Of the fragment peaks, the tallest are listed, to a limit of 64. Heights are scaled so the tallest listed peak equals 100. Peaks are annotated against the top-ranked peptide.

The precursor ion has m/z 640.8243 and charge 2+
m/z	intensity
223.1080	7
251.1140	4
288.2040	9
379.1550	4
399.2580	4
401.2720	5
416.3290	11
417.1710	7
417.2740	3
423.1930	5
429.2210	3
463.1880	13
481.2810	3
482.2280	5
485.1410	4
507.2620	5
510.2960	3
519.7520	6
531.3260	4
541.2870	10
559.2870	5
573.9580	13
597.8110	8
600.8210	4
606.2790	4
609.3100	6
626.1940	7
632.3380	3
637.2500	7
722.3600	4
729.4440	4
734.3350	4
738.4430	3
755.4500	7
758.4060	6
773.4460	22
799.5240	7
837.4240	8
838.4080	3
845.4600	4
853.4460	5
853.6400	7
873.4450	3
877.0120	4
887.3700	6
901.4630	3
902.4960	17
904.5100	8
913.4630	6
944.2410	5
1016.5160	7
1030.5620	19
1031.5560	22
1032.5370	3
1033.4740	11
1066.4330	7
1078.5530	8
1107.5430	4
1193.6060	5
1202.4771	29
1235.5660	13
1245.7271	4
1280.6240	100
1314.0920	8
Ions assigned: 288.2040: y(2), 531.3260: y(4), 773.4460: y(6), 902.4960: y(7), 1030.5620: y(8), 1193.6060: y(9), 379.1550: b(3), 637.2500: b(5), 755.4500: y(6)-H2O, 507.2620: y(8)-NH3++, 223.1080: a(2)
Best match: SYQEELDKLR (very high, 99%)
Mods: none
Theoretical neutral mass: 1279.6408 Da
Precursor mass error: -5.3 ppm
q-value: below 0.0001
Protein match: FK506-binding protein 15 (FKBP15, Q5T1M5)
Location: 767-776
Protein's organism: Homo sapiens
Measured neutral mass: 1279.634 Da

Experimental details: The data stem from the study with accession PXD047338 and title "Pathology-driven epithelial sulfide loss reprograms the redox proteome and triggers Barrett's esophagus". The sample was taken from Homo sapiens. Sample conditions: material: esophageal biopsy. The protein sample was treated with trypsin for digestion. Measurements were performed with timsTOF Pro 2 as the instrument.